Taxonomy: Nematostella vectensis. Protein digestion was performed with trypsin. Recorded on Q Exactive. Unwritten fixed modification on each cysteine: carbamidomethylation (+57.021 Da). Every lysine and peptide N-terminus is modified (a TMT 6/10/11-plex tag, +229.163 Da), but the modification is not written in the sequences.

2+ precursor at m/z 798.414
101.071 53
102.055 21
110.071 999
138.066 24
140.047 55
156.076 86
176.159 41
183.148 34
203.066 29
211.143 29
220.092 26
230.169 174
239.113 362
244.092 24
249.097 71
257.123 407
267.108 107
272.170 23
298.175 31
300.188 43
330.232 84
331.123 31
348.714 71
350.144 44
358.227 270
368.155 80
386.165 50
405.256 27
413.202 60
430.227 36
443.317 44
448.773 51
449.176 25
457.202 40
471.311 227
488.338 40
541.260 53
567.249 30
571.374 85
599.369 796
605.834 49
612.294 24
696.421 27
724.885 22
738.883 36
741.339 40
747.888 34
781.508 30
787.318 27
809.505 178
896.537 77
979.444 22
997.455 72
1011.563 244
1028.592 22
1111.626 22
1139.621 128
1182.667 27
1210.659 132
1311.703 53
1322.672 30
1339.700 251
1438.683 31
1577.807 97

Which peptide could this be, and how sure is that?
1. QLQPLSDQAEHT [99%]

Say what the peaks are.
257.123 [y2], 386.165 [y3], 457.202 [y4], 787.318 [y7], 997.455 [y9], 358.227 [b1], 471.311 [b2], 599.369 [b3], 696.421 [b4], 809.505 [b5], 896.537 [b6], 1011.563 [b7], 1139.621 [b8], 1210.659 [b9], 1339.700 [b10], 738.883 [b11(2+)], 102.055 [y1-H2O], 239.113 [y2-H2O], 368.155 [y3-H2O], 567.249 [y5-H2O], 979.444 [y9-H2O], 1322.672 [b10-NH3], 330.232 [a1], 443.317 [a2], 571.374 [a3], 781.508 [a5], 1111.626 [a8], 1182.667 [a9], 1311.703 [a10], 183.148 [internal PL-CO], 203.066 [internal SD], 211.143 [internal PL], 244.092 [internal DQ], 249.097 [internal EH-H2O], 267.108 [internal EH], 298.175 [internal PLS], 331.123 [internal SDQ], 413.202 [internal PLSD], 541.260 [internal PLSDQ], 612.294 [internal PLSDQA], 101.071 [immonium Q], 110.071 [immonium H], 230.169 [cleaved tag]

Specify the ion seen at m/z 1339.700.
m/z 1339.700 is b10: the first 10 residues (QLQPLSDQAE), charge 1+.

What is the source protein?
Uncharacterized protein (NEMVEDRAFT_v1g224137, A7T9D9), residues 95 to 106.